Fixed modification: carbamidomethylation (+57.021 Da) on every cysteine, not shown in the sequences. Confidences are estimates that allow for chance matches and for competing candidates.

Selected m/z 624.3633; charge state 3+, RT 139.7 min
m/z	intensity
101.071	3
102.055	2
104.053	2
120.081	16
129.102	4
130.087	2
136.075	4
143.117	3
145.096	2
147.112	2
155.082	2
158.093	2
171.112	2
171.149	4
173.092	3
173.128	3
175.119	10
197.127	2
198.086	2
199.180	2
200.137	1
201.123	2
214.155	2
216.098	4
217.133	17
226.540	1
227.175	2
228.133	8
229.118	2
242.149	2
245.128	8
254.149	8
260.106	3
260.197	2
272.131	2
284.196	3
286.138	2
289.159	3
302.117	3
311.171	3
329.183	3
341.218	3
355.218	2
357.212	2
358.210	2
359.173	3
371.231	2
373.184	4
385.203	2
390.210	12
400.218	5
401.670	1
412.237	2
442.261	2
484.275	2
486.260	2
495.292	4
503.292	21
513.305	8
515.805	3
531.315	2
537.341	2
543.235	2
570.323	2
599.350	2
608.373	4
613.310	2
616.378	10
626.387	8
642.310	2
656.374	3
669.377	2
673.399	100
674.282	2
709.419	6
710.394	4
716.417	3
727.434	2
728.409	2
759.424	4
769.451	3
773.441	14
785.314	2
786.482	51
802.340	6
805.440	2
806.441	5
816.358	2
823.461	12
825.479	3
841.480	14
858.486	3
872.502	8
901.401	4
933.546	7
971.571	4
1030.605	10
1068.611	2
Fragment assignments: y1 +R 175.119, y2 +N 289.159, y3 +T 390.210, y4 +L 503.292, y5 +L 616.378, y6 +G 673.399, y7 +I 786.482, y8 +F 933.546, y9 +P 1030.605, y9++ 515.805, b2 +AT 173.092, b4 +VQ 400.218, b5 +L 513.305, b6 +L 626.387, b7 +T 727.434, b8 +N 841.480, y1-NH3 158.093, y3-NH3 373.184, y5-NH3 599.350, y6-NH3 656.374, y7-NH3 769.451, b2-H2O 155.082, b3-H2O 254.149, b5-H2O 495.292, b6-H2O 608.373, b7-H2O 709.419, b8-H2O 823.461, a2 145.096, internal IG-CO 143.117, internal IG 171.112, internal TV-CO 173.128, internal TN-H2O 198.086, internal LL-CO 199.180, internal VQ-CO 200.137, internal TV 201.123, internal QL-CO 214.155, internal TN 216.098, internal PF-CO 217.133, internal LL 227.175, internal VQ 228.133, internal QL 242.149, internal PF 245.128, internal IGL 284.196, internal TVQ-H2O 311.171, internal TVQ 329.183, internal VQL 341.218, internal PFI 358.210, internal NPF 359.173, imm(Q) 101.071, imm(F) 120.081
Peptide: ATVQLLTNPFIGLLTNR - secure, 99%
PTMs: none
Elemental formula: C85H143N23O24
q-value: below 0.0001
Observed mass: 1870.068 Da

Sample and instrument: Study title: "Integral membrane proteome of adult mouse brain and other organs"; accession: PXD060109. Sample source (organism): Mus musculus. The sample: genotype: wild type; material: forebrain; extract: integral membrane fraction (carbonate-extracted); time: adult. Proteolytic enzyme: trypsin.